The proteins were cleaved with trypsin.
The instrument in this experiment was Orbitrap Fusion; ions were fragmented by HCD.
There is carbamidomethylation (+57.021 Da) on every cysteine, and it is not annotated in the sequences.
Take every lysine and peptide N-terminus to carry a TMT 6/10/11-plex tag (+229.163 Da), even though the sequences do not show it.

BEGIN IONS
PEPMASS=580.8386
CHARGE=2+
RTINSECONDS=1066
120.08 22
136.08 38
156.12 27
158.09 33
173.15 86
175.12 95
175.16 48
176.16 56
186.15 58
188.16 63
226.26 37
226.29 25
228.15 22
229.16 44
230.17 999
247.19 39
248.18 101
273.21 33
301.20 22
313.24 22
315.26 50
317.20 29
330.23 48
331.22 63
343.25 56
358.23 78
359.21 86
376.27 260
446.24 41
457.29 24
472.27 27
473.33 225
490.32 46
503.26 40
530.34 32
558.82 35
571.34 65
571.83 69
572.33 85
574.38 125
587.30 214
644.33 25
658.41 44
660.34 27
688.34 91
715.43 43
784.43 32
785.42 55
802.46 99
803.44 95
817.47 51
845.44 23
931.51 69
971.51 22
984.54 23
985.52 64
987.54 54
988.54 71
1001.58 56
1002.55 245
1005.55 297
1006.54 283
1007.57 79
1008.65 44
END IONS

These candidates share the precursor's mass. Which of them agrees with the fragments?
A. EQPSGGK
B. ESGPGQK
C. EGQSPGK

Choice B (ESGPGQK). The matched b and y ions number 4 for A, 7 for B and 4 for C.

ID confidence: probable
Fragment ions:
y1 +K 376.27
y4 +PGQ 658.41
y5 +G 715.43
y6 +S 802.46
b1 +E 359.21
b2 +S 446.24
b3 +G 503.26
a1 331.22
prec-H2O^2 571.83
prec-NH3^2 572.33
cleaved tag 230.17